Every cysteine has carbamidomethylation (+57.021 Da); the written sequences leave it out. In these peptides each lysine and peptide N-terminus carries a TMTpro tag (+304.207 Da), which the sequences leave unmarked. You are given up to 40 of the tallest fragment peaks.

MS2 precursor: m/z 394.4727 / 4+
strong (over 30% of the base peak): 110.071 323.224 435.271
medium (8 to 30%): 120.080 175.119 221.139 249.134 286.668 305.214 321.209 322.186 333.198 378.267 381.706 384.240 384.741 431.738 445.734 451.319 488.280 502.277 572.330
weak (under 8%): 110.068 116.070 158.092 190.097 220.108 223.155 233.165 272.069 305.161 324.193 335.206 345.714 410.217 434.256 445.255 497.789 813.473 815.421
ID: Q(+0.98)GRN(+0.98)GAIHIFR
Est. probability: 0.99
Close rivals: none in contention
Mods: deamidation on Q1 and deamidation on N4; Calculated monoisotopic mass: 1573.8650 Da; Mass error: -2.1 ppm; Intensity explained: 55%; Bond coverage: 9 of 10; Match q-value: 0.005; Taxon: Homo sapiens; Neutral mass: 1573.862 Da; Residues whose order the peaks leave open: G2-R3
Marked peaks:
110.071: immonium H
120.080: immonium F
158.092: y1-NH3+
175.119: y1+
286.668: y4++
305.161: y2-NH3+
305.214: cleaved tag
322.186: y2+
324.193: b3++
381.706: b4++
410.217: b5++
434.256: b1+
435.271: y3+
445.734: b6++
502.277: b7++
572.330: y4+
813.473: y7+

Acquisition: Sample from Homo sapiens. The digest was prepared with trypsin. Acquisition details: instrument Orbitrap Exploris 480, fragmentation HCD.